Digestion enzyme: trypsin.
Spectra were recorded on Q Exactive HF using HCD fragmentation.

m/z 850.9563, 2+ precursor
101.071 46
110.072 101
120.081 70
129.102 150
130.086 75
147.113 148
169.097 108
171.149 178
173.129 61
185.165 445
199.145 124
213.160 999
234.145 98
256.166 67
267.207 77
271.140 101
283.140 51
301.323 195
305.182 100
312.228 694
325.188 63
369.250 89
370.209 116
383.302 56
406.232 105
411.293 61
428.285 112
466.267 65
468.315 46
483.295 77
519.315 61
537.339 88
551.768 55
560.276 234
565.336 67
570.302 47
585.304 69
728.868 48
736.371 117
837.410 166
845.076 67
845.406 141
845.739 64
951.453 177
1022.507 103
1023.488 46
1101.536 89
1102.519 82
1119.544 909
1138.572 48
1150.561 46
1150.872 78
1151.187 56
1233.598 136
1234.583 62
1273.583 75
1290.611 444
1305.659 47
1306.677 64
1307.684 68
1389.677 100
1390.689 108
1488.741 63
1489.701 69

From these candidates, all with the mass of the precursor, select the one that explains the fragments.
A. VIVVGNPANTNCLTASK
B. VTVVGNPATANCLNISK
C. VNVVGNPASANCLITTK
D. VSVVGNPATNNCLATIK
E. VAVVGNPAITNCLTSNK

Choose A, VIVVGNPANTNCLTASK. b and y ions matched in the spectrum: 19 for A, 2 for B, 1 for C, 1 for D and 2 for E.

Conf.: 99%
Peak labels: [(147.11, "y1"), (234.15, "y2"), (305.18, "y3"), (406.23, "y4"), (519.32, "y5"), (736.37, "y7"), (837.41, "y8"), (951.45, "y9"), (1022.51, "y10"), (1119.54, "y11"), (560.28, "y11 2+"), (1233.60, "y12"), (1290.61, "y13"), (1389.68, "y14"), (1488.74, "y15"), (213.16, "b2"), (312.23, "b3"), (411.29, "b4"), (468.32, "b5"), (129.10, "y1-H2O"), (130.09, "y1-NH3"), (1101.54, "y11-H2O"), (1102.52, "y11-NH3"), (551.77, "y11-NH3 2+"), (1273.58, "y13-NH3"), (565.34, "b6-NH3"), (185.17, "a2"), (383.30, "a4"), (169.10, "int. PA"), (171.15, "int. VV-CO"), (199.15, "int. VV"), (256.17, "int. VVG"), (271.14, "int. VGN"), (283.14, "int. NPA"), (369.25, "int. IVVG"), (370.21, "int. VVGN"), (1390.69, "y14 M+1")]